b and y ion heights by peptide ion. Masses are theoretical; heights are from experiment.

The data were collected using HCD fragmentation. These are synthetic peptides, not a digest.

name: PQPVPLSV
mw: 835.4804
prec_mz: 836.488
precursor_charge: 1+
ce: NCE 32
mass: [205.118,226.119,318.202,323.171,415.255,422.240,514.324,611.376,632.377,719.409,739.435]
int: [5,100,2,22,74,51,3,22,3,2,1]
annotation: ["y2","b2","y3","b3","y4","b4","y5","y6","b6","b7","y7"]

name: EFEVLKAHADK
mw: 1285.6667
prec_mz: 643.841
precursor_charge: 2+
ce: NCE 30
mass: [147.113,262.140,277.118,333.177,391.730,406.161,441.264,470.236,505.229,505.785,541.273,570.788,579.319,669.368,782.452,817.445,881.520,1010.563,1140.568]
int: [31,34,47,32,5,60,13,27,18,32,61,16,23,76,100,5,58,52,15]
annotation: ["y1","y2","b2","y3","y7^2","b3","y8^2","y4","b4","y9^2","y5","b10^2","y10^2","y6","y7","b7","y8","y9","b10"]

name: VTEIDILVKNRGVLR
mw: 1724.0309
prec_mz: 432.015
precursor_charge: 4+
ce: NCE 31
mass: [175.119,201.123,352.233,357.722,389.928,421.770,428.270,444.293,465.965,471.304,508.979,527.846,542.661,584.388,641.901,698.443,762.965]
int: [8,15,3,4,8,18,6,2,12,36,4,64,8,37,100,68,7]
annotation: ["y1","b2","y9^3","y6^2","y10^3","y7^2","y11^3","y4","y12^3","y8^2","y13^3","y9^2","y14^3","y10^2","y11^2","y12^2","y13^2"]

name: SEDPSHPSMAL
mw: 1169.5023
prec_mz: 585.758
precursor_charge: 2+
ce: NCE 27
mass: [132.102,203.139,217.082,332.109,420.208,477.721,484.693,518.264,520.211,653.253,655.323,742.355,837.337,839.408,954.435,968.378,1039.415]
int: [33,30,84,48,6,4,6,21,17,16,5,7,6,91,100,30,43]
annotation: ["y1","y2","b2","b3","y8^2","y9^2","b9^2","y5","b10^2","b6","y6","y7","b8","y8","y9","b9","b10"]

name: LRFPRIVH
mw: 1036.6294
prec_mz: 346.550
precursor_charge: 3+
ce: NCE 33
mass: [156.077,255.145,270.192,311.195,335.711,368.229,384.729,392.253,417.261,441.787,621.383,670.415,783.499]
int: [70,8,18,4,100,4,6,23,15,11,11,2,2]
annotation: ["y1","y2","b2","y5^2","b5^2","y3","y6^2","b6^2","b3","b7^2","y5","b5","b6"]

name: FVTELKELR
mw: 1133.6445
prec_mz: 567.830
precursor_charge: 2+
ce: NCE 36
mass: [175.119,247.144,288.203,329.716,348.192,394.237,417.246,444.761,494.295,545.341,658.425,787.467,888.515,987.583]
int: [12,21,26,6,4,1,11,23,9,24,36,23,100,7]
annotation: ["y1","b2","y2","y5^2","b3","y6^2","y3","y7^2","y8^2","y4","y5","y6","y7","y8"]

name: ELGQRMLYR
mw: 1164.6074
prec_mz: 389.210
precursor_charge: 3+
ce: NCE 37
mass: [175.119,243.134,338.182,369.708,428.214,433.737,451.266,462.248,518.790,582.307,584.315]
int: [100,4,49,18,2,8,39,84,8,49,3]
annotation: ["y1","b2","y2","y5^2","b4","y6^2","y3","y7^2","y8^2","y4","b5"]

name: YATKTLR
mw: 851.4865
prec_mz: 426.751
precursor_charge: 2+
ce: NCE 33
mass: [175.119,235.108,259.176,288.203,309.700,336.155,345.219,389.251,517.346,618.393,689.430]
int: [26,26,6,7,22,2,29,54,45,100,53]
annotation: ["y1","b2","y4^2","y2","y5^2","b3","y6^2","y3","y4","y5","y6"]

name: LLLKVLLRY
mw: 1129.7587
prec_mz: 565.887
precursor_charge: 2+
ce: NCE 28
mass: [182.081,227.175,340.259,396.261,451.266,452.803,468.354,475.350,509.345,564.350,567.423,663.419,791.514,904.598]
int: [100,39,12,15,7,49,6,18,22,29,10,61,36,36]
annotation: ["y1","b2","b3","y6^2","y3","y7^2","b4","b8^2","y8^2","y4","b5","y5","y6","y7"]

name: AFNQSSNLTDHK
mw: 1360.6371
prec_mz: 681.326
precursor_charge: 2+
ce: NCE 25
mass: [147.113,219.113,284.172,333.156,461.214,500.246,515.252,572.273,645.807,727.373,814.405,901.437,1029.496,1143.539]
int: [5,22,20,8,6,16,8,100,9,9,25,54,20,22]
annotation: ["y1","b2","y2","b3","b4","y4","y9^2","y10^2","y11^2","y6","y7","y8","y9","y10"]

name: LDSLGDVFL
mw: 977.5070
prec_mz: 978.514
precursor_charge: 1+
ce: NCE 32
mass: [229.118,279.170,316.150,429.234,486.256,601.283,700.351]
int: [27,19,100,15,11,43,16]
annotation: ["b2","y2","b3","b4","b5","b6","b7"]

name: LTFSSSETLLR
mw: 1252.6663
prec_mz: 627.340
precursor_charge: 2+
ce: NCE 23
mass: [175.119,215.139,288.203,362.207,401.287,403.224,449.239,502.335,520.275,536.271,570.798,623.304,631.377,718.409,752.346,805.441,853.394,892.473,966.478,1039.542,1079.562,1140.589]
int: [10,64,7,5,5,1,13,11,78,4,19,2,14,34,3,48,1,71,2,100,2,12]
annotation: ["y1","b2","y2","b3","y3","y7^2","b4","y4","y9^2","b5","y10^2","b6","y5","y6","b7","y7","b8","y8","b9","y9","b10","y10"]

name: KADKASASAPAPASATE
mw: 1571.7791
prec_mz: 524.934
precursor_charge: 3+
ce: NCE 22
mass: [148.060,249.108,315.166,320.145,336.687,380.203,407.177,415.722,464.248,499.767,548.293,575.267,583.812,627.328,662.846,672.367,713.370,743.357,759.400,830.437,998.527]
int: [53,95,1,8,2,2,4,18,6,40,6,11,37,39,100,2,54,2,1,9,7]
annotation: ["y1","y2","b3","y3","b7^2","b8^2","y4","b9^2","b10^2","b11^2","b12^2","y6","b13^2","b14^2","b15^2","b7","b16^2","y8","b8","b9","b11"]

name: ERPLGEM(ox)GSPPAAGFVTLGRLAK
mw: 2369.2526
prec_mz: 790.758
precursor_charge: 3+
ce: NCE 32
mass: [147.113,218.150,286.151,379.748,415.197,429.282,443.708,487.224,496.288,502.816,531.327,535.750,544.357,566.846,584.277,619.795,650.890,655.314,657.441,682.352,683.825,699.417,757.359,758.488,806.893,829.387,857.557,886.409,937.993,973.441,1004.625,1020.520,1043.062,1061.647,1070.494,1112.581,1132.684,1203.721,1238.583,1300.774,1309.620,1366.642,1397.826,1513.710]
int: [11,4,12,10,4,11,4,8,5,10,10,15,26,4,10,7,10,12,21,10,22,100,12,69,4,5,41,5,3,77,18,3,3,44,3,10,21,12,5,27,7,16,10,5]
annotation: ["y1","y2","b2","y7^2","b7^2","y8^2","b8^2","b9^2","b4","y9^2","y10^2","b10^2","y5","y11^2","b11^2","b12^2","y13^2","b13^2","y6","b6","b14^2","y14^2","b15^2","y7","b16^2","b7","y8","b8","y19^2","b9","y9","b20^2","y21^2","y10","b10","b22^2","y11","y12","b12","y13","b13","b14","y14","b15"]